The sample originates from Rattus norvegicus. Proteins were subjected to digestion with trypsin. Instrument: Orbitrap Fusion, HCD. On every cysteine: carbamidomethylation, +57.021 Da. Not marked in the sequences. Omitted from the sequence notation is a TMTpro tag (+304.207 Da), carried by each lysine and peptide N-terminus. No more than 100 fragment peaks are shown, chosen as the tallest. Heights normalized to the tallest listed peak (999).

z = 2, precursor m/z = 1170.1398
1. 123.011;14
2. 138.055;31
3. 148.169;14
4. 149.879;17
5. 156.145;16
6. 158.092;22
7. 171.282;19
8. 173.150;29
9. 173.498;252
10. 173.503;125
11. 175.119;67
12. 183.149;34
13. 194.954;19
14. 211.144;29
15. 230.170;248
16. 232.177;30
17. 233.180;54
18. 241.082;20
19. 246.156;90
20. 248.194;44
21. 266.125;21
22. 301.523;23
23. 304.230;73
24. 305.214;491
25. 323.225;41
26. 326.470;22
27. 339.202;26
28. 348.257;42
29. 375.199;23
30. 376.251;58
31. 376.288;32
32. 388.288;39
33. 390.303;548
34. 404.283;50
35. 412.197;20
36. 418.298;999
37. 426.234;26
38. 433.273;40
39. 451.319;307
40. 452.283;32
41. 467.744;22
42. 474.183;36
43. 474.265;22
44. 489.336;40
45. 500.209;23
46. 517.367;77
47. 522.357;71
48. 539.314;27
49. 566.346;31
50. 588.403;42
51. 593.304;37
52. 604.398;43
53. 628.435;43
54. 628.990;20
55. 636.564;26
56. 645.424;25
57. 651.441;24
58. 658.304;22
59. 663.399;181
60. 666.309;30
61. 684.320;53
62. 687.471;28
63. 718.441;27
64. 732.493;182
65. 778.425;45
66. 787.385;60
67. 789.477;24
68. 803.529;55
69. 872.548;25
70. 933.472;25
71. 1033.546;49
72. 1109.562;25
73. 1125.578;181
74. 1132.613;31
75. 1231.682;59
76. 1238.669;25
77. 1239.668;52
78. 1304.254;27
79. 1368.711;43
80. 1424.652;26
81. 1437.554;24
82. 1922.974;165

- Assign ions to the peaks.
  y1-17 = 158.092; y1 = 175.119; y2 = 246.156; internal-GHA = 266.125; whole tag = 305.214; internal-PLQ = 339.202; y3 = 375.199; a1 = 390.303; b1 = 418.298; internal-PLSQ = 426.234; internal-IPLQ = 452.283; internal-SQEE = 474.183; y5 = 593.304; b3 = 628.435; internal-PLSQEE = 684.320; y7 = 787.385; y10 = 1125.578; y11 = 1238.669

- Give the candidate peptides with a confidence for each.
  - IPLSQEEIPLQGHAFEAR (confidence 99%)

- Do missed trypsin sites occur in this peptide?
  No, none.